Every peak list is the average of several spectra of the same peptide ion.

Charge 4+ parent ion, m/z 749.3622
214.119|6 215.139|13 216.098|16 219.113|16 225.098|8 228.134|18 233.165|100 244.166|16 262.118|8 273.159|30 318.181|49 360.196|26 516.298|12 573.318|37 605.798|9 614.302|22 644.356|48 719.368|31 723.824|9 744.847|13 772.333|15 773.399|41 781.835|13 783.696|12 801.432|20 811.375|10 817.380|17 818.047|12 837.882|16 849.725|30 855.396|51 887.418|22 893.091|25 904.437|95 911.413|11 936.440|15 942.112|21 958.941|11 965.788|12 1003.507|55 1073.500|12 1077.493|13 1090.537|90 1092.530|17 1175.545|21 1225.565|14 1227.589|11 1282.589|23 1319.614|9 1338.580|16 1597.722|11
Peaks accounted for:
516.30 → y4
573.32 → y5
644.36 → y6
773.40 → y7
904.44 → y8
1003.51 → y9
1090.54 → y10
1227.59 → y11
614.30 → y11^2
958.94 → y17^2
783.70 → y21^3
1225.57 → y22^2
817.38 → y22^3
1282.59 → y23^2
855.40 → y23^3
893.09 → y24^3
942.11 → y25^3
965.79 → y26^3
318.18 → b3
887.42 → y8-NH3
216.10 → internal NT
219.11 → internal AF
225.10 → internal HS
228.13 → internal IN
Sequences that fit:
1. VAFINTGFLDRTGDEMHSVMEAGPMLR: 99%
Mods: none
Chemical formula: C129H204N36O40S3
Matched intensity: 59%
Cleavages seen: 15 of 26
From protein: Malate synthase G (glcB, P37330)
Position in protein: 446-472
Order not shown by the fragments: G7-D10, R11-M16, P24-R27

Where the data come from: The sample is from Escherichia coli. Precursors were fragmented using HCD.